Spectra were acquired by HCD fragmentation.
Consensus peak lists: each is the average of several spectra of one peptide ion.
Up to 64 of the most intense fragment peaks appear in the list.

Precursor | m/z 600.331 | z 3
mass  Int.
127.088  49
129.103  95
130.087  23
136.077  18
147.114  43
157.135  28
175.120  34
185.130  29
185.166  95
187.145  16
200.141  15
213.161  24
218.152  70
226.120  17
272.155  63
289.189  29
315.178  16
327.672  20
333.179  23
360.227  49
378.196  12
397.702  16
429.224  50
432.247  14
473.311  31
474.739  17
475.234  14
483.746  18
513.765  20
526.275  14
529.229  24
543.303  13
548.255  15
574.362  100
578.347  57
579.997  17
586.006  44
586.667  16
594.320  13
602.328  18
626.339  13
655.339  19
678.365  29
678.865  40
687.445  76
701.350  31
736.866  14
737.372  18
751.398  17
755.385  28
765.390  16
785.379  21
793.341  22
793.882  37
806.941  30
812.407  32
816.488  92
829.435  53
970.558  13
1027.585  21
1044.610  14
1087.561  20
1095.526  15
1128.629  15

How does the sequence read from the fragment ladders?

Since the precursor at m/z 600.331 has charge 3+, its neutral mass is 1797.971 Da.

The y series is read from the C-terminus and starts from water plus a proton (19.018):
y1 147.114: +128.096 = K
y2 218.152: +71.038 = A
y3 289.189: +71.037 = A
y4 360.227: +71.038 = A
y5 473.311: +113.084 = L/I
y6 574.362: +101.051 = T
y7 687.445: +113.083 = L/I
y8 816.488: +129.043 = E
y10 1044.610: +228.122 = a gap that may be D + L/I, or E + V (this step gives no order)
Step from the last y ion to MH+: 754.37 = a gap of unknown composition

From the N-terminus, the b series, with one proton (1.007) as its origin:
b 315.178: +314.171 = a gap that may be K + W (this step gives no order)
b 429.224: +114.046 = N
b 526.275: +97.051 = P
b 755.385: +229.110 = a gap that may be Q + T (this step gives no order)
b 812.407: +57.022 = G

Given the precursor mass, the b ion at 812.407 and the y ion at 816.488 break bonds that are 171.09 apart: K(+43.01)

So far the sequence reads [gap 314.171]NP[gap 229.110]GK[Carbamyl]ELTLAAAK, with masses in place of the unread parts. Each L may be isoleucine.

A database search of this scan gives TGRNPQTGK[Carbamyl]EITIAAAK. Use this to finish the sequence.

TGR accounts for the 314.171 gap (calc. 314.170).
QT accounts for the 229.110 gap (calc. 229.106).
Its calculated mass is 1797.970 Da, and the precursor gives 1797.971.

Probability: 0.99
Fragment matches:
y6	574.362
y1-H2O	129.103
y8	816.488
y7	687.445
y2	218.152
b4	429.224
y4	360.227
y1	147.114
b8	812.407
y5	473.311
y3	289.189
internal-IA	185.130
b7	755.385
internal-IA-CO	157.135
y1-NH3	130.087
y10-NH3	1027.585
b6++	327.672
b12-NH3++	655.339
b9-NH3++	483.746
b7-H2O	737.372
internal-PQ	226.120
b3	315.178
b8-H2O++	397.702
y11-NH3	1128.629
b10-NH3	1095.526
y2-H2O	200.141
b5	526.275
y10	1044.610
y9-NH3	970.558
b7++	378.196